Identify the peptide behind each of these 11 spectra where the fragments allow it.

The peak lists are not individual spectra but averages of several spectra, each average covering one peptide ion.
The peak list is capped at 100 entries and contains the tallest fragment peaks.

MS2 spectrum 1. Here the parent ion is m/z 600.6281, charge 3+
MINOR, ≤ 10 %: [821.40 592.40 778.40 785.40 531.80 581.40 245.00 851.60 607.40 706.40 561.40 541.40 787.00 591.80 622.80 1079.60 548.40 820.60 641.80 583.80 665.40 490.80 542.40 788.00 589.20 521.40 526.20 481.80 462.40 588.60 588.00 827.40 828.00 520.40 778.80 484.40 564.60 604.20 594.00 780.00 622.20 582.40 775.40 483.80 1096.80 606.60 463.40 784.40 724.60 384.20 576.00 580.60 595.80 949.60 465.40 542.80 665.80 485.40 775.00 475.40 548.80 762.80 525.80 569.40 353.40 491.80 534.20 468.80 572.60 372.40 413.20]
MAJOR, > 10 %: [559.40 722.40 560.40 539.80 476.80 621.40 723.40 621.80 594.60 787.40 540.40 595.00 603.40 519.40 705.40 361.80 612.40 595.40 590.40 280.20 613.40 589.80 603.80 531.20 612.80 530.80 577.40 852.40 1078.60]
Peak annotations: y5++ (280.20) | y6++ (361.80) | y4 (462.40) | b8++ (475.40) | y8++ (490.80) | b4 (519.40) | b4 M+1 (520.40) | b9-H2O++ (530.80) | y9++ (548.40) | y5 (559.40) | y5 M+1 (560.40) | prec-H2O+++ (595.00) | b10-H2O++ (612.40) | b10++ (621.40) | b6 (705.40) | y6 (722.40) | y6 M+1 (723.40) | b7 (820.60) | y7 (851.60) | b8 (949.60) | b9 (1078.60) | b9 M+1 (1079.60)
Plausible peptides:
#1 KLNYSVDEEYPDLSK (0.99)

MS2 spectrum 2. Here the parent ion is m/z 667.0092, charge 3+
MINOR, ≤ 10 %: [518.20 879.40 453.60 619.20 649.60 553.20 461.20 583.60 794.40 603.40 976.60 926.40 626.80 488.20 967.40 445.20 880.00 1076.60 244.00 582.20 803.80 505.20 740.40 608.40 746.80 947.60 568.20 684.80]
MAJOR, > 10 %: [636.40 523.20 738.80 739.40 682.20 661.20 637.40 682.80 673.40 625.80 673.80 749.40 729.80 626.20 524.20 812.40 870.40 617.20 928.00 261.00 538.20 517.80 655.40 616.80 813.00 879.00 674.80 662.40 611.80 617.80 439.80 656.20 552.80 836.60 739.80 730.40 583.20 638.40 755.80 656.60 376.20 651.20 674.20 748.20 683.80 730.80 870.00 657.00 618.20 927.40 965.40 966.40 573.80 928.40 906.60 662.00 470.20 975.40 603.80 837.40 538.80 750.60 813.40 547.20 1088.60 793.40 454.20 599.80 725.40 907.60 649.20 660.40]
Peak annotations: y2 (261.00) | y3 (376.20) | b9++ (517.80) | y4 (523.20) | y4 M+1 (524.20) | y10++ (603.80) | b11++ (625.80) | y5 (636.40) | y5 M+1 (637.40) | y11++ (660.40) | prec-H2O+++ (661.20) | b12-H2O++ (673.40) | b12++ (682.20) | b13++ (738.80) | y6 (749.40) | y6 M+1 (750.60) | b7 (793.40) | b14++ (812.40) | y7 (836.60) | b15++ or y15-H2O++ (870.00) | y15++ (879.00) | y8-H2O (947.60) | y8 (965.40)
Plausible peptides:
#1 LEGDHQLIQESLIFDNK (0.99)

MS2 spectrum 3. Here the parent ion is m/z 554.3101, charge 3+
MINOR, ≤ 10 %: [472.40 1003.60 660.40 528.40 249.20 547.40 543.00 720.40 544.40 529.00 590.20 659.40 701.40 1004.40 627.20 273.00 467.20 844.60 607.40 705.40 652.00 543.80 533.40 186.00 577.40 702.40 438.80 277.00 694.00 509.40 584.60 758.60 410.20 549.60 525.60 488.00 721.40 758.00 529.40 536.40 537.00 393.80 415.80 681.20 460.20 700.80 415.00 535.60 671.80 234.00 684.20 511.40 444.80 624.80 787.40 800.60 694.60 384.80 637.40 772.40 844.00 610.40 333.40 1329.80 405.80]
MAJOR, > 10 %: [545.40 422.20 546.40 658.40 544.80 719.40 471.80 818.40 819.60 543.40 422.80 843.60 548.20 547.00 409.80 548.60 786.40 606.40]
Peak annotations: a2 (249.20) | y3 (333.40) | y7++ (393.80) | b7++ (409.80) | y8++ (422.20) | y9++ (471.80) | y10++ (528.40) | y5 (545.40) | y5 M+1 (546.40) | prec-H2O+++ (548.60) | b5 (606.40) | y6 (658.40) | y6 M+1 (659.40) | b6-H2O (701.40) | b6 (719.40) | b6 M+1 (720.40) | b14++ (758.00) | y7 (786.40) | y7 M+1 (787.40) | b7 (818.40) | y8 (843.60) | b9 (1003.60) | b9 M+1 (1004.40)
Plausible peptides:
#1 LYESLLVGQLPDVSK (0.99)

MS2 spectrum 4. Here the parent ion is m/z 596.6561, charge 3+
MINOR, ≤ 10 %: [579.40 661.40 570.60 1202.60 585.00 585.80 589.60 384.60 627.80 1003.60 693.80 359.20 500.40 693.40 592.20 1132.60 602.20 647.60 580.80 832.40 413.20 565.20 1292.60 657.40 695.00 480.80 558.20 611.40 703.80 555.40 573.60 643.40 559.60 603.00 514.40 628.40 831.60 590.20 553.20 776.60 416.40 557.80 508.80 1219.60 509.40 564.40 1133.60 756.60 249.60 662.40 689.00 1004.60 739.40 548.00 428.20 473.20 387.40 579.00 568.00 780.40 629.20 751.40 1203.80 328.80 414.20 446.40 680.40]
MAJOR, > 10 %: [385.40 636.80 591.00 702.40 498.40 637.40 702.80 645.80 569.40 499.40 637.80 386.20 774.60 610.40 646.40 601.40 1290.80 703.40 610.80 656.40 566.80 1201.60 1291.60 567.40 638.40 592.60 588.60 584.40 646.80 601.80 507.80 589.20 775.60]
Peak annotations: y3 (385.40) | y3 M+1 (386.20) | b4 (413.20) | y4 (498.40) | y4 M+1 (499.40) | y10++ (507.80) | b5 (514.40) | y11++ (564.40) | b11++ (566.80) | y5 (569.40) | y5 M+1 (570.60) | prec-H2O+++ (591.00) | b12-H2O++ (601.40) | b12++ (610.40) | b13-H2O++ (636.80) | b6-H2O (643.40) | b13++ (645.80) | y6 (656.40) | y6 M+1 (657.40) | b6 (661.40) | b6 M+1 (662.40) | b14++ (702.40) | b7 (774.60) | b7 M+1 (775.60) | b8 (831.60) | b10 (1003.60) | b10 M+1 (1004.60) | b11 (1132.60) | b11 M+1 (1133.60) | b12-H2O (1201.60) | b12-H2O M+1 (1202.60) | b12 (1219.60) | b13 (1290.80)
Plausible peptides:
#1 LPTTTFIGGDESALPLR (0.99)

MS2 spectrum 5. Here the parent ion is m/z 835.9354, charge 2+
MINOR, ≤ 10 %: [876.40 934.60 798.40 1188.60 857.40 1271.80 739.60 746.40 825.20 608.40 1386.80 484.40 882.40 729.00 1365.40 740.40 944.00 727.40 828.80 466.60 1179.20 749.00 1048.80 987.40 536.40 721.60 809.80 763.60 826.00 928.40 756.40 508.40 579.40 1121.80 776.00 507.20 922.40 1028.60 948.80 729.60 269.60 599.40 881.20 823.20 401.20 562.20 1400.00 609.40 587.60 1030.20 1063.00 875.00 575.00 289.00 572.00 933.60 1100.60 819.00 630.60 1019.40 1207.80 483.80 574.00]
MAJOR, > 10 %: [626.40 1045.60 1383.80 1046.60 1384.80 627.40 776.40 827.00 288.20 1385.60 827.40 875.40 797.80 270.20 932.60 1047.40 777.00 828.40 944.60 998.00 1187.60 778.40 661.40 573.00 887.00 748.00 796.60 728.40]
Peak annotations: y3-H2O (270.20) | y3 (288.20) | y4 (401.20) | b5 (484.40) | b6 (599.40) | y6-H2O (608.40) | y6 (626.40) | y6 M+1 (627.40) | b7 (728.40) | y7 (739.60) | y8-H2O (778.40) | y8 (796.60) | prec-H2O++ (827.00) | b8-H2O (857.40) | b8 (875.40) | b8 M+1 (876.40) | b9 (932.60) | b9 M+1 (933.60) | b10 (1045.60) | b10 M+1 (1046.60) | y11 (1187.60) | y11 M+1 (1188.60) | b13 (1383.80) | b13 M+1 (1384.80)
Plausible peptides:
#1 DGVLVDEFGLPQIPAT (0.99)

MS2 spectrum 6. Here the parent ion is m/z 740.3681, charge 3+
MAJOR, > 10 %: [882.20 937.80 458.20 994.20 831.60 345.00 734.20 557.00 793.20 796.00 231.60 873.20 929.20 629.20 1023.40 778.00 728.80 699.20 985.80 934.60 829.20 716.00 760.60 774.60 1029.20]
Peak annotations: y3 (345.00) | y4 (458.20) | y5 (557.00) | y13++ (629.20) | y7 (699.20) | b16-H2O++ (716.00) | prec-H2O+++ (734.20) | b17++ (760.60) | y17++ (793.20) | b18++ (796.00) | y18++ (829.20) | b19++ (831.60) | b21++ (937.80) | b22-H2O++ or b22-NH3++ (985.80) | b22++ (994.20) | b23++ (1023.40) | y11 (1029.20)
Plausible peptides:
#1 DTGSTTAGNASQVSDGAAAVLIGR (0.90)

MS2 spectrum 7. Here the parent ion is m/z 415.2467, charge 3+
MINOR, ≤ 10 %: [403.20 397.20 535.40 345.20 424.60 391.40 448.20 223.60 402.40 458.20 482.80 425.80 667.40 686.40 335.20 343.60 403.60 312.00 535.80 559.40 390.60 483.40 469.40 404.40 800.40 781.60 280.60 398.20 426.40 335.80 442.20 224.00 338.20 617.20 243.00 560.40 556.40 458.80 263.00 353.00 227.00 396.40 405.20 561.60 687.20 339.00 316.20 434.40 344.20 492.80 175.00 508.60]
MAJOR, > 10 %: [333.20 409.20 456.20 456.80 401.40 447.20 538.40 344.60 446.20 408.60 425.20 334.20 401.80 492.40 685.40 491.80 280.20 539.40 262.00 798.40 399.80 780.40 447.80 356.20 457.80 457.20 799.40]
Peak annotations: y1 (175.00) | y2 (262.00) | y5++ (280.20) | y3 (333.20) | y6++ (344.60) | b7++ (399.80) | y7++ (401.40) | prec-H2O+++ (409.20) | b4-H2O (425.20) | y4 (446.20) | b8-H2O++ (447.20) | b8++ (456.20) | b9++ (491.80) | b5 (556.40) | y5 (559.40) | b6 (685.40) | b6 M+1 (686.40) | b7-H2O (780.40) | b7-H2O M+1 (781.60) | b7 (798.40)
Plausible peptides:
#1 ESLLIELLASR (0.99)

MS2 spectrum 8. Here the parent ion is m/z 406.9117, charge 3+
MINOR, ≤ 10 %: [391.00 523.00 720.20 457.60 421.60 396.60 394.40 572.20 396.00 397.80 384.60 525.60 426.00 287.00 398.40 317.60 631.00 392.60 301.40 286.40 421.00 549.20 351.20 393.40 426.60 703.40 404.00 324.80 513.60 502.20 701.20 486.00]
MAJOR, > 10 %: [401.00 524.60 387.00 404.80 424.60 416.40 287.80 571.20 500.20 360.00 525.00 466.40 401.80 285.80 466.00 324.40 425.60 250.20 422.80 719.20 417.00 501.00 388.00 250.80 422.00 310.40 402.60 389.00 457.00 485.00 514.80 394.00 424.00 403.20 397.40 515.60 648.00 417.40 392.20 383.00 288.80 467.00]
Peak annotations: b7++ (360.00) | y3 (387.00) | y3 M+1 (388.00) | prec-H2O+++ (401.00) | b8++ (416.40) | y7++ (424.60) | b9++ (466.40) | y4 (500.20) | b10-H2O++ (513.60) | y9++ (524.60) | y5 (571.20) | y5 M+1 (572.20) | b7-H2O (701.20) | b7 (719.20) | b7 M+1 (720.20)
Plausible peptides:
#1 GLSNLYALVLR (0.99)

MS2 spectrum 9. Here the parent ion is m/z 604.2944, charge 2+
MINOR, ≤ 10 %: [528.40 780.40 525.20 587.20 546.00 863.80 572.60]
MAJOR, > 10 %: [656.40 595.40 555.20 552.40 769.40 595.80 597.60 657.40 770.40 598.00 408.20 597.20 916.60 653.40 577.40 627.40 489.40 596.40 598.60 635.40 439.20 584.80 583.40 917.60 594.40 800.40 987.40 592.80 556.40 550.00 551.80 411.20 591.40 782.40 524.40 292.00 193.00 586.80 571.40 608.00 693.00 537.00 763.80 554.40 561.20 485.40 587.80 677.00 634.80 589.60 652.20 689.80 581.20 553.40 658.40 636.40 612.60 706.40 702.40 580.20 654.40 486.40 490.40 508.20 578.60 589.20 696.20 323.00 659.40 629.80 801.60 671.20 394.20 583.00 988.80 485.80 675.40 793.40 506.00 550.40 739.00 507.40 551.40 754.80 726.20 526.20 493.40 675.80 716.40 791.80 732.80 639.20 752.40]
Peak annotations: y3 (408.20) | a4 (411.20) | b4 (439.20) | b5 (552.40) | b5 M+1 (553.40) | y4 (555.20) | prec-H2O++ (595.40) | b6-H2O (635.40) | b6-H2O M+1 (636.40) | b6 (653.40) | b6 M+1 (654.40) | y5 (656.40) | y5 M+1 (657.40) | y6-NH3 (752.40) | y6 (769.40) | b7-H2O (782.40) | b7 (800.40) | b7 M+1 (801.60) | y7 (916.60) | y7 M+1 (917.60)
Plausible peptides:
#1 GYAFLTFC[+57.0215]TK (0.99)

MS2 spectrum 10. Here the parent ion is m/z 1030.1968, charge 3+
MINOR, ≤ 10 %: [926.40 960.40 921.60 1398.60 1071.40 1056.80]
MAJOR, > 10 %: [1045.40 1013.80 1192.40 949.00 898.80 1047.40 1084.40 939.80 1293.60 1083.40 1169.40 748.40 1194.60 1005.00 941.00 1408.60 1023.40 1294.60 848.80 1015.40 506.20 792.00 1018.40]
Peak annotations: y6 (506.20) | y8 (748.40) | b16++ (848.80) | b17++ (898.80) | b18-H2O++ (939.80) | b18++ (949.00) | y19++ (960.40) | b19-H2O++ (1013.80) | y11 (1045.40) | b20++ (1071.40) | b11 (1169.40) | y12 (1192.40) | y13 (1293.60) | y13 M+1 (1294.60) | b27-H2O++ (1398.60) | a14 (1408.60)
Plausible peptides:
#1 EPVVTADEQISGPLIM[+15.9949]VTFPSLIESGSGAK (0.60)

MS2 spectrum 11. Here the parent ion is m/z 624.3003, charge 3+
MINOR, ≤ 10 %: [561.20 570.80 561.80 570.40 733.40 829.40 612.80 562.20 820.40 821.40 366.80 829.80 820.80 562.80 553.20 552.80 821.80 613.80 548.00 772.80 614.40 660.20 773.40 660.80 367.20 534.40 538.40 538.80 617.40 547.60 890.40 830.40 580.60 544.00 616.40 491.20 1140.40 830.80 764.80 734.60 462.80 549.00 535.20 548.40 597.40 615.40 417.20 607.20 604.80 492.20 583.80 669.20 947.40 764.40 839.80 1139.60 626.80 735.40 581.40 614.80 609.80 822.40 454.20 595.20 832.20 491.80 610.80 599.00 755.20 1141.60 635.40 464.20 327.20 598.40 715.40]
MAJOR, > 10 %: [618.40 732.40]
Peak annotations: y6++ (366.80) | y4 (534.40) | y10++ (538.40) | b11-H2O++ (561.20) | b11++ (570.40) | y5-H2O (617.40) | prec-H2O+++ (618.40) | y6 (732.40) | y6 M+1 (733.40) | y14++ (772.80) | y15++ (829.40)
Plausible peptides:
#1 NVLGHM[+15.9949]QQGGTPTPFDR (0.99)

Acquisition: In terms of species, the sample is from Danio rerio. Method used for fragmentation: CID. Fragment m/z values are accurate only to about 0.5.